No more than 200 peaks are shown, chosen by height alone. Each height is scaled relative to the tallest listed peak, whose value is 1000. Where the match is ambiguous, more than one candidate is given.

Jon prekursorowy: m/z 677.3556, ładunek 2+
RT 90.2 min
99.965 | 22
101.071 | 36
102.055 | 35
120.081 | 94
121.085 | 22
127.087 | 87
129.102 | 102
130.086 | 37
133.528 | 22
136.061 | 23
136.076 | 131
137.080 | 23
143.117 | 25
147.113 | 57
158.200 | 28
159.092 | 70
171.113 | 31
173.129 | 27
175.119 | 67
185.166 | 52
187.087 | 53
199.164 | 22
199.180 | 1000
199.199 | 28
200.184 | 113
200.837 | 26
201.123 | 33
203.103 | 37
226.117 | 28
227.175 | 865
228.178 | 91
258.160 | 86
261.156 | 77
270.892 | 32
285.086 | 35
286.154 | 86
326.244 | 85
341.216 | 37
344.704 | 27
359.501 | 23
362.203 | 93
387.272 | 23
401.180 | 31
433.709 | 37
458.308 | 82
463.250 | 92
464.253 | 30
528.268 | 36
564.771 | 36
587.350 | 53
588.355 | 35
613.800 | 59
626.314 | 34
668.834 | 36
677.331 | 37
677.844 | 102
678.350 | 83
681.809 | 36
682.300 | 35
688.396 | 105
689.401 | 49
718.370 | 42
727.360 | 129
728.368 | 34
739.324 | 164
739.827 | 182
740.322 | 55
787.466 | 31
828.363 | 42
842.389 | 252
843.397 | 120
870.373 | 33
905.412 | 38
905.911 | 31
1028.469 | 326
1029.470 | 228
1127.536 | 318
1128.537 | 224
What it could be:
#1 LIVWDTYTTNK 99%
PTMs: none
Theoretical neutral mass: 1352.6976 Da
Matched intensity: 67%
Protein match: Guanine nucleotide-binding protein G(I)/G(S)/G(T) subunit beta-3 (Gnb3, Q61011)
Residues: 79-89
Organism: Mus musculus
Neutral mass: 1352.697 Da
Residues the ladder does not order: none
Labelled peaks: y(1)-H2O at 129.102; y(1)-NH3 at 130.086; Imm-Y at 136.076; Imm-Y iso1 at 137.080; y(1) at 147.113; Imm-W at 159.092; a(2) at 199.180; a(2) iso1 at 200.184; int. TT at 203.103; b(2) at 227.175; b(2) iso1 at 228.178; int. VW-CO at 258.160; y(2) at 261.156; int. VW at 286.154; b(3) at 326.244; y(3) at 362.203; int. VWD at 401.180; y(4) at 463.250; y(4) iso1 at 464.253; y(5) at 626.314; y(6) at 727.360; y(6) iso1 at 728.368; y(7) at 842.389; y(7) iso1 at 843.397; y(8) at 1028.469; y(8) iso1 at 1029.470; y(9) at 1127.536; y(9) iso1 at 1128.537

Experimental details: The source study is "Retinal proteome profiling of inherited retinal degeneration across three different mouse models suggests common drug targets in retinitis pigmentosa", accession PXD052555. This one is from Mus musculus. Conditions of this sample: material: retina; genotype: Pde6b rd10 homozygous; health: retinitis pigmentosa model; time: postnatal day 38; setting: dark rearing to postnatal day 28, then cyclic light rearing for 9 days; sex: female. Digestion protease: trypsin. Acquisition: HCD on Q Exactive.